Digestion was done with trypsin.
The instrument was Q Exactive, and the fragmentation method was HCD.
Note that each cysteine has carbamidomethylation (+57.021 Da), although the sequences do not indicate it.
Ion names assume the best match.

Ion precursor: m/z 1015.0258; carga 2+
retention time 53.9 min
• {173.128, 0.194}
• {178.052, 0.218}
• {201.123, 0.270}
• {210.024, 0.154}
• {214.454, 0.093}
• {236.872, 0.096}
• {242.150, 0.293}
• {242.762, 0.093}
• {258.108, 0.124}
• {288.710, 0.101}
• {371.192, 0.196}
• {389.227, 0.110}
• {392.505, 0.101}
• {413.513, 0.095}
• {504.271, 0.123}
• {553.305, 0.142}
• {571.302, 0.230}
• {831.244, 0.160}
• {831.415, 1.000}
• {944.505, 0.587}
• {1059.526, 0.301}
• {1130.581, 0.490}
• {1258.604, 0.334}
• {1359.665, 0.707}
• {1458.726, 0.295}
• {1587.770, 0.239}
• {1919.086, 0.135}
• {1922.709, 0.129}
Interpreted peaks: 504.27 y4 | 831.42 y7 | 944.51 y8 | 1059.53 y9 | 1130.58 y10 | 1258.60 y11 | 1359.67 y12 | 1458.73 y13 | 1587.77 y14 | 201.12 b2 | 571.30 b5 | 553.31 b5-H2O | 173.13 a2 | 242.15 int LQ | 258.11 int QE | 371.19 int LQE
Candidates:
#1 TVLQEVTQADIPTELSER | confident
Modifications: none; Chemical formula: C86H145N23O33; Intensity explained: 79%; Bond coverage: 10 of 17; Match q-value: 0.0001; Order not fixed by the main ion series: T1-V2, L3-Q4, P12-E14, L15-R18